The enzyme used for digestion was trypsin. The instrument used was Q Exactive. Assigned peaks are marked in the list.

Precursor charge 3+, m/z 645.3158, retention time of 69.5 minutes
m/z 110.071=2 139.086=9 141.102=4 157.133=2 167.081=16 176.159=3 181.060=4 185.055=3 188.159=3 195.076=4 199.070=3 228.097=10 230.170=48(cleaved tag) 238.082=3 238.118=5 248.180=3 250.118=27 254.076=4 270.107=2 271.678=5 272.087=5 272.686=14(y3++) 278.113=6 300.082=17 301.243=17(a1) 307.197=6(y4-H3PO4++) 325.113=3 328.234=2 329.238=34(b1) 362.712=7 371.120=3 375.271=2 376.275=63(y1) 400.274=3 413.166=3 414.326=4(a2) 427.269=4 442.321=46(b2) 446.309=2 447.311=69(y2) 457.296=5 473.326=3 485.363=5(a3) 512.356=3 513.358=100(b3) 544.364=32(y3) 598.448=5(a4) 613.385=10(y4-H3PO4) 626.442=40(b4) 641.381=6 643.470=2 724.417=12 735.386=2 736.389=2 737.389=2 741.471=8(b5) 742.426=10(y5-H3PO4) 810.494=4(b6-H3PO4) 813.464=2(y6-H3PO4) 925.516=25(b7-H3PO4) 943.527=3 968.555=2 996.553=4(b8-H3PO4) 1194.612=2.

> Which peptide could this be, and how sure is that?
{"[+229.1629]-VIAIDS[+79.9663]DAES[+79.9663]PAK[+229.1629]": 0.99}

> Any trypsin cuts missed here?
None were missed.